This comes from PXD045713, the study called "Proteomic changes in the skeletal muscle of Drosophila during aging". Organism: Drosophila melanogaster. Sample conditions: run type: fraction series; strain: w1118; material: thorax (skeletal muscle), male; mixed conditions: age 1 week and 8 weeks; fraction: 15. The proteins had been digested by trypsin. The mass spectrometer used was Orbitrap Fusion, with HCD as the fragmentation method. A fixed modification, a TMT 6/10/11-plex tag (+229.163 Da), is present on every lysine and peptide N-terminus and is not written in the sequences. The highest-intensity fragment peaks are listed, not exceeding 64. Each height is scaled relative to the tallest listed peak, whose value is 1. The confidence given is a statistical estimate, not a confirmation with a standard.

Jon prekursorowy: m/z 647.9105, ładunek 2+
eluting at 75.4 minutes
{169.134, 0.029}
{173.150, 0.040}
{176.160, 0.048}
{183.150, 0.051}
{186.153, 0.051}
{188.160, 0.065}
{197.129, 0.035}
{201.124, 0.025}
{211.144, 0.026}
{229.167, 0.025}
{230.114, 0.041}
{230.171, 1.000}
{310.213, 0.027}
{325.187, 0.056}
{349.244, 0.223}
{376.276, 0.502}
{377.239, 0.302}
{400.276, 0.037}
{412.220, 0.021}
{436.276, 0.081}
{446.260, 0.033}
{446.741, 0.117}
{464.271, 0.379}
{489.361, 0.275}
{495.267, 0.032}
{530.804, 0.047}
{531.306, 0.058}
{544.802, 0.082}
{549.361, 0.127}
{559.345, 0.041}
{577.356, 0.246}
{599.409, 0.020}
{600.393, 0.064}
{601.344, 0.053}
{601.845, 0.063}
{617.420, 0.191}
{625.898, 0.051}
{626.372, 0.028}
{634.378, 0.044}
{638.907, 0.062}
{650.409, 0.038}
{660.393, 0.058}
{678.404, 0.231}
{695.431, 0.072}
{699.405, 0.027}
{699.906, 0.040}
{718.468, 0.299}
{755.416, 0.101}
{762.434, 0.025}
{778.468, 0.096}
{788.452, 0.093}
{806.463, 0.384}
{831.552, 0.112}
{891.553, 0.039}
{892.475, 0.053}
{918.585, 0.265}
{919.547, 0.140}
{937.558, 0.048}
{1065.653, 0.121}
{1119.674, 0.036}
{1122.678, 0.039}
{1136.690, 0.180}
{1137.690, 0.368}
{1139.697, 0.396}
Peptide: FSLTQIK
Probability: 99%
Other contenders: n/a
Mods: only the fixed ones
Theoretical neutral mass: 1293.8062 Da
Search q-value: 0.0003
Observed mass: 1293.806 Da
Stretches of unproven order: none
Explained peaks: 230.17 tag ion, 376.28 y1+, 806.46 b5+, 464.27 b2+, 377.24 b1+, 718.47 y4+, 489.36 y2+, 918.59 y6+, 577.36 b3+, 678.40 b4+, 349.24 a1+, 617.42 y3+, 919.55 b6+, 549.36 a3+, 831.55 y5+, 778.47 a5+, 788.45 b5-H2O+, 436.28 a2+, 600.39 y3-NH3+, 638.91 precursor-H2O++, 660.39 b4-H2O+, 230.11 internal TQ, 559.35 b3-H2O+, 891.55 a6+, 650.41 a4+, 446.26 b2-H2O+, 201.12 internal SL, 599.41 y3-H2O+